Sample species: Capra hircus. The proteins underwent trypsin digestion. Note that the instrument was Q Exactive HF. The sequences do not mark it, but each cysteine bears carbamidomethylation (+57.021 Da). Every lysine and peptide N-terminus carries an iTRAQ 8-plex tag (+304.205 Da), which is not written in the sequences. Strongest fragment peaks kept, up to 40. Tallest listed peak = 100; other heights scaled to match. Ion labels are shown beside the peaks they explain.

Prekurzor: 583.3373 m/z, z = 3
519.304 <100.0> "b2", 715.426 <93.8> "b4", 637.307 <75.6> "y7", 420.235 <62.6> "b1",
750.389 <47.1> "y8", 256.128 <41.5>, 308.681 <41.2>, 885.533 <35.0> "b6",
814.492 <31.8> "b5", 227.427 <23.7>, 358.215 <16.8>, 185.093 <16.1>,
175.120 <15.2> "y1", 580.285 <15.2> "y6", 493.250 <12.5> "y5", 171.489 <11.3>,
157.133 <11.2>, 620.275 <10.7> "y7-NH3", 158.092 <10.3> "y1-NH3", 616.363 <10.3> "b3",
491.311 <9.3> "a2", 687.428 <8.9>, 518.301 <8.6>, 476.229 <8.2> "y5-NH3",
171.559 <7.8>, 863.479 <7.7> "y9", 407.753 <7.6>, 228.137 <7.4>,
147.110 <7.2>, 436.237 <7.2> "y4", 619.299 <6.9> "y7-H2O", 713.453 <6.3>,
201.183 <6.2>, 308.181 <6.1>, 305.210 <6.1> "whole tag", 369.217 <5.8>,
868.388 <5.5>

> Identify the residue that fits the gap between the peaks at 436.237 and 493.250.
A difference of 57.013 is observed; it matches glycine (G), residue mass 57.021.

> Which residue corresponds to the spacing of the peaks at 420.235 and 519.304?
Delta = 99.069; match: valine (V) (residue mass 99.068).

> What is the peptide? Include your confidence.
DVPVVAILGSGGGFR 99%

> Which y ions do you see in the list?
y1, y4, y5, y6, y7, y8 and y9.

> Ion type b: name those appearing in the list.
b1, b2, b3, b4, b5 and b6.

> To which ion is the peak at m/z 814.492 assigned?
m/z 814.492 is identified as b5, representing the first 5 residues (DVPVV), charge 1+.